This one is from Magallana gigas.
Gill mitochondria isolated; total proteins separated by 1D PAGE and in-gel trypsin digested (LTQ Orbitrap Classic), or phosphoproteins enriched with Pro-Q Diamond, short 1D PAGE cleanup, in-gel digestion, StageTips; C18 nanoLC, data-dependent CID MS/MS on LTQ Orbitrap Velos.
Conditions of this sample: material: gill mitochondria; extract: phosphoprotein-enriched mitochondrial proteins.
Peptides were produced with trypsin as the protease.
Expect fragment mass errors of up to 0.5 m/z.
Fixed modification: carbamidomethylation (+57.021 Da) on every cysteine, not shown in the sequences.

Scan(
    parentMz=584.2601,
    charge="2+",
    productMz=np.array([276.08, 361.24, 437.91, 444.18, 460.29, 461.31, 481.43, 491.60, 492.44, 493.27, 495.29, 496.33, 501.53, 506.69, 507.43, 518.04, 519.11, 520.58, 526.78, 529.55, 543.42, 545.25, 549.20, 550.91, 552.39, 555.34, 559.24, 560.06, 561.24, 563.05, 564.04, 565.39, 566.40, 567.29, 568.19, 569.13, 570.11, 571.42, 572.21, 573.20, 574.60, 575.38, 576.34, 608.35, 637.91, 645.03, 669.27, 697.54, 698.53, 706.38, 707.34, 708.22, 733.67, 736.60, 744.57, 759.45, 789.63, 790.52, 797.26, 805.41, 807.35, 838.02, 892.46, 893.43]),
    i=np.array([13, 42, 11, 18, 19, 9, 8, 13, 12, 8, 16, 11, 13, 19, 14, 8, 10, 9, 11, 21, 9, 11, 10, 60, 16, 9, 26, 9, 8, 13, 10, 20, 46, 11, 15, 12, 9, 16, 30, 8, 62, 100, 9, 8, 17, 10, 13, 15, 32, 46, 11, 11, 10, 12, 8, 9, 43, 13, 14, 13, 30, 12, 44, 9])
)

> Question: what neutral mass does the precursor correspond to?
1166.506 Da = 2 × (m/z − 1.00728).

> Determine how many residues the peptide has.
10 amino acid residues.

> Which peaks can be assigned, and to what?
  276.08 b2
  361.24 y3
  444.18 b4-H2O
  460.29 y4
  526.78 y9(2+)
  559.24 y5
  560.06 y5 13C
  575.38 prec-H2O(2+)
  706.38 y6
  707.34 y6 13C
  708.22 b6
  805.41 y7
  807.35 b7
  892.46 y8
  893.43 y8 13C

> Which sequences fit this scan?
DCSVM(+15.99)VVGER, probability 99%

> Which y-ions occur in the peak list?
y3, y4, y5, y6, y7, y8 and y9.